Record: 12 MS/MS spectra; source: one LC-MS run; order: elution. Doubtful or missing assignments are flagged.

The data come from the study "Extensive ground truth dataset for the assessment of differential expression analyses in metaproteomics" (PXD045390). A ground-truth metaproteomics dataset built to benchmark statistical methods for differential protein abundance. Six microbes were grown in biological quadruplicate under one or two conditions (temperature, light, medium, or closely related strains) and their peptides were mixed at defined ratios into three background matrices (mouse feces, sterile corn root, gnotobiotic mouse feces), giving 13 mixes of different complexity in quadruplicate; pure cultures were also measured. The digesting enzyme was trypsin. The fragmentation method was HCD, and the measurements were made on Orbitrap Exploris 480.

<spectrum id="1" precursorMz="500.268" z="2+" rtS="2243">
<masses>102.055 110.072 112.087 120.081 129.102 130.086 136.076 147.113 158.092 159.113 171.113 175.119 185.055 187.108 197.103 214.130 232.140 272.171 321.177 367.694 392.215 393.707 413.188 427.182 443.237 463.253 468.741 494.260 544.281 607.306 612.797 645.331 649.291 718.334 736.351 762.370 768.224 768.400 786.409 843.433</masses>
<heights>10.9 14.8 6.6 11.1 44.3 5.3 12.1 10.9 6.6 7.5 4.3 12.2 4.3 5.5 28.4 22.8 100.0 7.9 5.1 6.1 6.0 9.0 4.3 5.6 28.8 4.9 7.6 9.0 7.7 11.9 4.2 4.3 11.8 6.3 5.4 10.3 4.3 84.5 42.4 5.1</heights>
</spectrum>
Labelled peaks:
y1	175.119
y2	232.140
y7	786.409
y7 2+	393.707
b2	214.130
b7	768.400
y1-NH3	158.092
b2-NH3	197.103
imm. R-NH3	112.087
Peptide matches:
* GRPTQIDGR [possible]

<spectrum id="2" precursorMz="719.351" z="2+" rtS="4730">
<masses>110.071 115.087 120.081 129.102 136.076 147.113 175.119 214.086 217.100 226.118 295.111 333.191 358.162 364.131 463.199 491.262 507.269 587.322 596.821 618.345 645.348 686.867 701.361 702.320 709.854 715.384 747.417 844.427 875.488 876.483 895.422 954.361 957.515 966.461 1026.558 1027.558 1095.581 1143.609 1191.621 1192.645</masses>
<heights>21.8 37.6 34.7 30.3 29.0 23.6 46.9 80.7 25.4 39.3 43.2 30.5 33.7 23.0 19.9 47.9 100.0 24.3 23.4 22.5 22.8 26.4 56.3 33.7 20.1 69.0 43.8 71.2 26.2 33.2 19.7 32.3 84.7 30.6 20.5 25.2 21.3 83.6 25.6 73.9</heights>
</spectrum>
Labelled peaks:
y1	175.119
y8	895.422
y9	966.461
b3	358.162
precursor-H2O 2+	709.854
Peptide matches:
* LEDIAMQM(ox)VTGGR isolated at M+1 [unlikely]
* LEDIAM(ox)QMVTGGR isolated at M+1 [unlikely]
The peaks do not settle the modification site.

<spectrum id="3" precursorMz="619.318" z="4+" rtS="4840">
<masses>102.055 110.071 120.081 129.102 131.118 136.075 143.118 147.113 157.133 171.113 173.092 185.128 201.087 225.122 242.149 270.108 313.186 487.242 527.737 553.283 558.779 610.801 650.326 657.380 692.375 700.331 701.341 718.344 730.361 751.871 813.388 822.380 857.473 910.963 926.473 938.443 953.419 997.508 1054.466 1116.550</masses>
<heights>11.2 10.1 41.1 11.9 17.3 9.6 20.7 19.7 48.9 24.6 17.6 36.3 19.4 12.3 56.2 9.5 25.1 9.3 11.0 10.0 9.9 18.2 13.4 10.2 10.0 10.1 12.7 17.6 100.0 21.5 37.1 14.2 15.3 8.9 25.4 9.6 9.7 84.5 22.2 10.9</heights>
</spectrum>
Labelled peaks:
y1	147.113
y12 2+	730.361
y12 3+	487.242
y15 2+	910.963
b2	185.128
y1-H2O	129.102
a2	157.133
int. PGD	270.108
imm. E	102.055
imm. H	110.071
imm. F	120.081
Peptide matches:
* IAPGDTVTFIPTDK(cam)SHNVETFK [unlikely]
* IAPGDTVTFIPTDKSH(cam)NVETFK [unlikely]
The peaks do not settle the modification site.

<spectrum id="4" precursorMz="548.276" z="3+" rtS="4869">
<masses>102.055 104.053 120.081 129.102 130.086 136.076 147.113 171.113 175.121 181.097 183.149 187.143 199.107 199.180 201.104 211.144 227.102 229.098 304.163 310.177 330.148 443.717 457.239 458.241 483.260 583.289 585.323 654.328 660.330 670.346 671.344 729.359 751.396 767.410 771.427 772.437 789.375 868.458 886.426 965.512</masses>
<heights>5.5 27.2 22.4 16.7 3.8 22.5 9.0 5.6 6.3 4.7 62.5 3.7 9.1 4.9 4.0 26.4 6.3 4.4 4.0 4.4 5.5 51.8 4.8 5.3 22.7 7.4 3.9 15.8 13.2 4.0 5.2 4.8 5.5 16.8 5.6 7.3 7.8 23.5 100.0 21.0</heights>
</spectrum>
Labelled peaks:
y1	147.113
y6	751.396
b2	211.144
b7	729.359
y1-H2O	129.102
y1-NH3	130.086
a2	183.149
imm. E	102.055
imm. F	120.081
imm. Y	136.076
Peptide matches:
* PLGQAFDYAEEFKK [likely]

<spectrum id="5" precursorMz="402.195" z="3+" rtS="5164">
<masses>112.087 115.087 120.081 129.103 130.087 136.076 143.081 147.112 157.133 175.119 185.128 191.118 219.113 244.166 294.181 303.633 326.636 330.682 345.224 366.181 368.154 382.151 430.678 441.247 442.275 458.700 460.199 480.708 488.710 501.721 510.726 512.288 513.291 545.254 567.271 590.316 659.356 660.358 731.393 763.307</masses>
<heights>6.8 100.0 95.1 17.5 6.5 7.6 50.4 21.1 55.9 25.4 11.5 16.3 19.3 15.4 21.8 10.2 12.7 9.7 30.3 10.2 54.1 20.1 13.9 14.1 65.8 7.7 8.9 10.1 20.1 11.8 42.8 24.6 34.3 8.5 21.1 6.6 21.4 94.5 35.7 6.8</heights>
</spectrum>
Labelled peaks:
y1	175.119
y3	345.224
y4	442.275
y7 2+	460.199
y8 2+	510.726
y9 2+	567.271
b2	185.128
y8-H2O 2+	501.721
a2	157.133
imm. R-NH3	112.087
imm. F	120.081
imm. Y	136.076
Peptide matches:
* ALTYFEPGLR with a calcium ion in place of two protons (+37.947 Da); the site is not settled [probable]

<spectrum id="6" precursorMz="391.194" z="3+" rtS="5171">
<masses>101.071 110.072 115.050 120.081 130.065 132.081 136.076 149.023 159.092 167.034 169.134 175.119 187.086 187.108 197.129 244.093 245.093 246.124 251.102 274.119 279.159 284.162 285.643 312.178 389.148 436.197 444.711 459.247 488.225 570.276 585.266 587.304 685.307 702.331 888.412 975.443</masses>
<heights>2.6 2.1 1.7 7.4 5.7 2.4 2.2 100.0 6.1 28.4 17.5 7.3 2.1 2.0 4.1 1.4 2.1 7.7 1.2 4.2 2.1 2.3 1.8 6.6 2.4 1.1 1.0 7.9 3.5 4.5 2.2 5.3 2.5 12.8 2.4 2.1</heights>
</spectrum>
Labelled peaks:
y1	175.119
y2	312.178
y3	459.247
y4	587.304
y5	702.331
y6	888.412
y6 2+	444.711
y7	975.443
y7 2+	488.225
b2	197.129
b3	284.162
b5	585.266
y4-NH3	570.276
y4-NH3 2+	285.643
y5-NH3	685.307
y6-NH3 2+	436.197
a2	169.134
int. SWD	389.148
imm. Q	101.071
imm. H	110.072
imm. F	120.081
imm. W	159.092
Peptide matches:
* PVSWDQFHR [confident]
Elemental formula: C54H74N16O14
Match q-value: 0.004
Specificity: one end was not made by the enzyme

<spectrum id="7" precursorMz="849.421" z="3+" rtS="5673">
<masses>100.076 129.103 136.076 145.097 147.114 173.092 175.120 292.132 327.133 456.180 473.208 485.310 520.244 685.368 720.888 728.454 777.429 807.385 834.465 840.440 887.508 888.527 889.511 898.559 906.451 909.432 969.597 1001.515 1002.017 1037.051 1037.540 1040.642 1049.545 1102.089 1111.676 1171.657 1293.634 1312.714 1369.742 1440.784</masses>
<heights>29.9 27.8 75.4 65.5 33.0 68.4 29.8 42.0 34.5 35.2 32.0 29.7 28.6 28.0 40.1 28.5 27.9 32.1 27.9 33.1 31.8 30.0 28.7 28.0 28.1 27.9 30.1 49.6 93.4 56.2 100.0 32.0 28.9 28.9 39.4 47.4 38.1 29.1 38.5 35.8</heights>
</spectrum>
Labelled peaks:
y1	147.114
y5	485.310
y12	1312.714
y13	1369.742
y13 2+	685.368
y14	1440.784
y14 2+	720.888
y15 2+	777.429
y19 2+	1001.515
y20 2+	1037.051
b2	173.092
b5	473.208
y1-H2O	129.103
b4-NH3	327.133
b5-NH3	456.180
a2	145.097
imm. Y	136.076
y19 2+ 13C	1002.017
Peptide matches:
* ATGNEAGDYLLAGPEWKGETPAGIK isolated at M+1 [likely]
* ATGN(deam)EAGDYLLAGPEWKGETPAGIK [unlikely]
The extra dalton could be deamidation or an isotope peak.

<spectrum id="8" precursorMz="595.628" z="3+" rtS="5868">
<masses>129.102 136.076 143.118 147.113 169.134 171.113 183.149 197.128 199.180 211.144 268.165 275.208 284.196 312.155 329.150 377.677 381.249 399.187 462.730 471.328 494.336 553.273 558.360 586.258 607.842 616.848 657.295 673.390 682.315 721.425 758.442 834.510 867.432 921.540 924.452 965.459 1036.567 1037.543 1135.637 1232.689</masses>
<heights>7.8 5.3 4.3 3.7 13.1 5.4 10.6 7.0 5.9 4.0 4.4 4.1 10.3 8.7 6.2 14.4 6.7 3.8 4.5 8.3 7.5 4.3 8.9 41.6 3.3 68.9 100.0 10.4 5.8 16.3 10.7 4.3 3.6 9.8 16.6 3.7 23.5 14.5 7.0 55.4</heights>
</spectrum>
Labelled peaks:
y5	553.273
y6	682.315
imm. Y	136.076
Peptide matches:
* ASANILDPVTVEAYGSR with a sodium ion in place of a proton (+21.982 Da); the site is not settled [possible]

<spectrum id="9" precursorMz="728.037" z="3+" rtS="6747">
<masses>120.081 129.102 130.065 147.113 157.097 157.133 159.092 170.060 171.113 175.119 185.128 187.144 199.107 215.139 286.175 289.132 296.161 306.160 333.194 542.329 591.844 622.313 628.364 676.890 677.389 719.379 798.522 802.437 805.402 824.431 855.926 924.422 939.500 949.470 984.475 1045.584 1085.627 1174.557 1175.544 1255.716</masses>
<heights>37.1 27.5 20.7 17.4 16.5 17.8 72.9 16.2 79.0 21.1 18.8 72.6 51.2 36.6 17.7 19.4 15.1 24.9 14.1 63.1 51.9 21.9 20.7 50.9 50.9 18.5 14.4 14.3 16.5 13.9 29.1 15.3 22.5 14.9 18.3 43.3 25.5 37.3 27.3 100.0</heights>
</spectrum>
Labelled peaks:
y1	175.119
y8	802.437
y9	939.500
y14 2+	719.379
y16 2+	805.402
y17 2+	855.926
y19 2+	984.475
b2	215.139
b3	286.175
a2	187.144
imm. W	159.092
Peptide matches:
* TIAWTGDGNN(deam)VLHSLVEGAAR [possible]
* TIAWTGDGN(deam)NVLHSLVEGAAR [possible]
The peaks do not settle the modification site.

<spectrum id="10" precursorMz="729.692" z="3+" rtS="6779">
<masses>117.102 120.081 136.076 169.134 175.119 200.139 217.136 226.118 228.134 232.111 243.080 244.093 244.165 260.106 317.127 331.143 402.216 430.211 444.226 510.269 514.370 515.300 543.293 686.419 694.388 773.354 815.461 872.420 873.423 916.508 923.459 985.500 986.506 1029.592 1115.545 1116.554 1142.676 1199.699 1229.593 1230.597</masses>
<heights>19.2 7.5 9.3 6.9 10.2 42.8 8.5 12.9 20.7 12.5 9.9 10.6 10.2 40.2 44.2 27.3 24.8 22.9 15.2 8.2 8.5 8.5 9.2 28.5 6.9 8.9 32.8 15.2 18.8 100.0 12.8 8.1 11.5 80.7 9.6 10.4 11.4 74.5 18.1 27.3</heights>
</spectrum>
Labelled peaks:
y1	175.119
y4	510.269
y6	694.388
y8	923.459
a2	217.136
imm. Y	136.076
Peptide matches:
* LMPEYGYPAQINDALTAYR isolated at M+1 [possible]

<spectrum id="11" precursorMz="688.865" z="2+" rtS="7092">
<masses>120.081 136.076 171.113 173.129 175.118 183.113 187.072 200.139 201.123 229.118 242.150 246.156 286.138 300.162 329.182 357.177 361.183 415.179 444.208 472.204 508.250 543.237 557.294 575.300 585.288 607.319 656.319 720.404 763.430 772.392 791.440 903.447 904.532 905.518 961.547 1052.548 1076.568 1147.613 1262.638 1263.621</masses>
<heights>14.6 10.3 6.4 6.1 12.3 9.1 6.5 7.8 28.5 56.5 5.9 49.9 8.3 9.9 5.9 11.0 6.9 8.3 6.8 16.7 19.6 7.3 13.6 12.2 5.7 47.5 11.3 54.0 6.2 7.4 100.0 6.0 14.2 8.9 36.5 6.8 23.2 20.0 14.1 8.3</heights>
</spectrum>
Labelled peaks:
y1	175.118
y2	246.156
y3	361.183
y4	508.250
y5	607.319
y6	720.404
y7	791.440
y8	904.532
y9	961.547
y10	1076.568
y11	1147.613
y12	1262.638
b2	229.118
b4	415.179
b5	472.204
b6	585.288
b7	656.319
a2	201.123
a5	444.208
a6	557.294
int. GL	171.113
int. DA	187.072
int. GLA	242.150
int. DGL	286.138
int. ADGL	357.177
imm. F	120.081
Peptide matches:
* LDADGLAIVFDAR isolated at M+1 [confident]
Elemental formula: C61H98N16O20
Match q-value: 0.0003

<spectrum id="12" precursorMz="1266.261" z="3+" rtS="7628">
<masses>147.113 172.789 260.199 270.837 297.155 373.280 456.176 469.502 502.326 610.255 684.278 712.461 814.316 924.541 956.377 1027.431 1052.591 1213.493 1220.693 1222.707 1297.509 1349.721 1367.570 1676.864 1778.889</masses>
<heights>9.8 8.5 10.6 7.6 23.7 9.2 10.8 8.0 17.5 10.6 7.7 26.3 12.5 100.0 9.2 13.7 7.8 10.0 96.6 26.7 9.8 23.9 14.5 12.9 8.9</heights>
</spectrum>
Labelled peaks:
y1	147.113
y2	260.199
y3	373.280
y4	502.326
y6	712.461
y8	924.541
y9	1052.591
y11	1220.693
y12	1349.721
y15	1676.864
b5	456.176
b9	814.316
b11	956.377
b12	1027.431
b14	1213.493
b7-H2O	610.255
b15-NH3	1297.509
b16-H2O	1367.570
int. PAQ	297.155
Peptide matches:
* N(deam)GPDATAADAAADATAYVENETAQQEPAQPDPIELLK [probable]
Elemental formula: C161H250N42O64
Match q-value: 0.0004